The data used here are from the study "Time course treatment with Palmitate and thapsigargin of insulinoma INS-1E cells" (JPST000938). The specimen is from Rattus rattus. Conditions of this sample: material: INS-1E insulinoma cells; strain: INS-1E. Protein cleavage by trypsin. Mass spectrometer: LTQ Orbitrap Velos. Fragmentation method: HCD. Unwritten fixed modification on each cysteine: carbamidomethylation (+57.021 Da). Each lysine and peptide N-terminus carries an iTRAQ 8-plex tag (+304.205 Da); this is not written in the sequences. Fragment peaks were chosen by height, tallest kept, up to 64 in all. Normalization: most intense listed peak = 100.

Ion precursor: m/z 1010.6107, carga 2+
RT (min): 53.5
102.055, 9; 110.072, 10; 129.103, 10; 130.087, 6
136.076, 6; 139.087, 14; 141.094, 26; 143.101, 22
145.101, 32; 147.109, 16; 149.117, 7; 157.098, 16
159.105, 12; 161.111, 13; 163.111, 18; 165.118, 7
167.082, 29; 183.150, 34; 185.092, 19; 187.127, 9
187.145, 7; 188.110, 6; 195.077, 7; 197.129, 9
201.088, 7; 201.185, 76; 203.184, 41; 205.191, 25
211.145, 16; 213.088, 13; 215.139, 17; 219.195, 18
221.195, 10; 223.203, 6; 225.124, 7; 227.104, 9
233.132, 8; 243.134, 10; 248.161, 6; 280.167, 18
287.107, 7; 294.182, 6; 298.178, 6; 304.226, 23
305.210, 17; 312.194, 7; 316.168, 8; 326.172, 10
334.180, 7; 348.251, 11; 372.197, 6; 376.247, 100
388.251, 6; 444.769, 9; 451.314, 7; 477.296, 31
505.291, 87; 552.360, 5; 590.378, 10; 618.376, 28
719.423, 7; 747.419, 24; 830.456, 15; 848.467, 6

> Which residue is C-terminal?
It is lysine (K).

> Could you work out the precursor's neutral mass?
Mass (neutral) 2019.207 Da, computed as (m/z − 1.00728) × 2.

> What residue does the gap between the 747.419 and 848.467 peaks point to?
Subtraction gives 101.048, which matches the residue mass of threonine (T) (101.048).

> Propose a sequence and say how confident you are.
1. AELETLPSLPITK, 99%

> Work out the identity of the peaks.
immonium E at 102.055; internal LPS-H2O at 280.167; internal TLP-H2O at 294.182; internal LPS at 298.178; tag ion at 305.210; internal TLP at 312.194; a1 at 348.251; b1 at 376.247; y1 at 451.314; a2 at 477.296; b2 at 505.291; y2 at 552.360; a3 at 590.378; b3 at 618.376; a4 at 719.423; b4 at 747.419; b5-H2O at 830.456; b5 at 848.467

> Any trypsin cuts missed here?
The peptide contains none.

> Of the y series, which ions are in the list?
y1 and y2.

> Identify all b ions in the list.
b1, b2, b3, b4 and b5.

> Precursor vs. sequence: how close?
Theoretical m/z 1010.6111; mass error -0.4 ppm.